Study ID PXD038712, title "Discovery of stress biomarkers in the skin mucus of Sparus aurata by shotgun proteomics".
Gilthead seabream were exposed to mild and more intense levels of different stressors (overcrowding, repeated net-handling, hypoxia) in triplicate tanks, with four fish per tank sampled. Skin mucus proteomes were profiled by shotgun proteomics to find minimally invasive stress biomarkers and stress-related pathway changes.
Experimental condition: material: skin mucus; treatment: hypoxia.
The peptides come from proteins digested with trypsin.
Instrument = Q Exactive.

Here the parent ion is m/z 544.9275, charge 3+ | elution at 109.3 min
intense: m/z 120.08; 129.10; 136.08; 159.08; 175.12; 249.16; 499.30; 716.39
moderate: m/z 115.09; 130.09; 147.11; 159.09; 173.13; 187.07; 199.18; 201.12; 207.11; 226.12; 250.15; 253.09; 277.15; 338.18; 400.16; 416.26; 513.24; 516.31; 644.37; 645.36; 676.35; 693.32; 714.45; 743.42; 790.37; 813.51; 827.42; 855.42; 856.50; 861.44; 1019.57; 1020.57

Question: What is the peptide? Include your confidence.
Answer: {"HDFLMEDTVEQLR": "99%"}

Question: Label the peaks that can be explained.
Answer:
| m/z | ion |
|---|---|
| 175.12 | y1 |
| 416.26 | y3 |
| 644.37 | y5 |
| 253.09 | b2 |
| 400.16 | b3 |
| 513.24 | b4 |
| 120.08 | F immonium |
Apparently also in the isolation window: DASSIHYLMLPQVR [z=3] - b2 187.07, y4 499.30, y6 743.42, y7 856.50, y8 1019.57